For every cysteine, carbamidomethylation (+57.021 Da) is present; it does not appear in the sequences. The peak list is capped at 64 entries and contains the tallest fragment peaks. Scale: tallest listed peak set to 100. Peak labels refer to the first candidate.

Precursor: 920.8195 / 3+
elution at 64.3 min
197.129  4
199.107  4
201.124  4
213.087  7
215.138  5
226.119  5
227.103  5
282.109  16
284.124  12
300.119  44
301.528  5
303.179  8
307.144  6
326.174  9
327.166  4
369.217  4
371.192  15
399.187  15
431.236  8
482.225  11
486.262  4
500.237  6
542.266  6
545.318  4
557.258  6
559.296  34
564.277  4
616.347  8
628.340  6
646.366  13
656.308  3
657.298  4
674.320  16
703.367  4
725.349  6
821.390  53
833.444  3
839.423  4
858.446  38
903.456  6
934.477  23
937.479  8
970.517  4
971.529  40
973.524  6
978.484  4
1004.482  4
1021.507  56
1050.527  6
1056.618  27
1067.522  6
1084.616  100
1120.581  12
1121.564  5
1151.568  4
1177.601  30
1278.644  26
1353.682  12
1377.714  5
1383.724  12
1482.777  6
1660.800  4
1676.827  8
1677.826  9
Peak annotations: 303.179 -> y2, 431.236 -> y3, 559.296 -> y4, 674.320 -> y5, 821.390 -> y6, 934.477 -> y7, 1021.507 -> y8, 1120.581 -> y9, 1177.601 -> y10, 1278.644 -> y11, 1377.714 -> y12, 1676.827 -> y15, 545.318 -> b4, 646.366 -> b5, 858.446 -> b7, 971.529 -> b8, 1084.616 -> b9, 1383.724 -> b12, 1482.777 -> b13, 970.517 -> b18^2+, 542.266 -> y4-NH3, 656.308 -> y5-H2O, 657.298 -> y5-NH3, 1004.482 -> y8-NH3, 1056.618 -> a9, 199.107 -> internal-TP, 201.124 -> internal-VT, 213.087 -> internal-PD, 282.109 -> internal-PSD-H2O, 300.119 -> internal-PSD, 326.174 -> internal-PDL, 399.187 -> internal-PSDV, 500.237 -> internal-PSDVT, 557.258 -> internal-PSDVTG, 1677.826 -> y15 isotope
Interpretation: RIQFTPDLLPSDVTGVSIFDQQQR, probability 99%
PTMs: none | Chemical formula: C122H194N34O39 | Monoisotopic mass: 2759.4242 Da | Neutral mass: 2759.437 Da

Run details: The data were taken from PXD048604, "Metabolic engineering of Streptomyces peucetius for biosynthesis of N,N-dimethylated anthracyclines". The sample originates from Streptomyces peucetius subsp. caesius. Proteins were subjected to digestion with trypsin. Recorded with HCD fragmentation (instrument: Q Exactive HF).